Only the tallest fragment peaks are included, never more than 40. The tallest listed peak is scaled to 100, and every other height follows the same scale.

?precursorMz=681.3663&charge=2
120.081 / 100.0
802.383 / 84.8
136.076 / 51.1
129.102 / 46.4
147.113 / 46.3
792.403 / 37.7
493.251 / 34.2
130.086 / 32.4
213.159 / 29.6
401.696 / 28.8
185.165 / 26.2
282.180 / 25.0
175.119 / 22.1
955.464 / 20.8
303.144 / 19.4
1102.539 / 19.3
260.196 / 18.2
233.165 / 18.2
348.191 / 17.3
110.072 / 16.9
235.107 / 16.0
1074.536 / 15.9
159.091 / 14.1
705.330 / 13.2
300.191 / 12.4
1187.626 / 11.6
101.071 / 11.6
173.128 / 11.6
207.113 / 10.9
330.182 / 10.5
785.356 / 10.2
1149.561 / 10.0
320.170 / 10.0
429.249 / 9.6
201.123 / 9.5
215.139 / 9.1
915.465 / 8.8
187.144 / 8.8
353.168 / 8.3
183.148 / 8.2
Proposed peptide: VLSFIPPDGNFR
Conf.: near certain
PTMs: none
Elemental formula: C64H96N16O17
Calculated mass: 1360.7139 Da
Mass error: +3.0 ppm
Share of listed intensity explained: 55%
Bonds covered: 7 of 11
Taxon: Homo sapiens
Precursor neutral mass: 1360.718 Da
Residues whose order the peaks leave open: V1-L2, P7-D8, G9-F11
Ion assignments: 175.119 y1; 493.251 y4; 705.330 y6; 353.168 y6++; 802.383 y7; 401.696 y7++; 915.465 y8; 1149.561 y10; 213.159 b2; 300.191 b3; 785.356 y7-NH3; 282.180 b3-H2O; 429.249 b4-H2O; 185.165 a2; 173.128 int. LS-CO; 201.123 int. LS; 207.113 int. SF-CO; 235.107 int. SF; 330.182 int. LSF-H2O; 348.191 int. LSF; 120.081 imm. F

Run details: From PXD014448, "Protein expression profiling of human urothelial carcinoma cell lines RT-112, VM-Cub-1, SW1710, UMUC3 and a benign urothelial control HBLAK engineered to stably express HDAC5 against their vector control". Source species: Homo sapiens. Cells lysed in urea/thiourea/CHAPS buffer, proteins stacked in acrylamide gel, in-gel trypsin digestion; label-free LC-MS on Ultimate 3000 RSLC with 2 h gradient and Q Exactive Plus, data-dependent top10; MaxQuant LFQ. Experimental condition: strain: VM-CUB-1; material: cultured cells; genotype: HDAC5 overexpression (lentiviral); health: urothelial carcinoma; medium: DMEM GlutaMAX with 10% fetal calf serum. Digestion of the proteins employed trypsin. Dissociation method: HCD.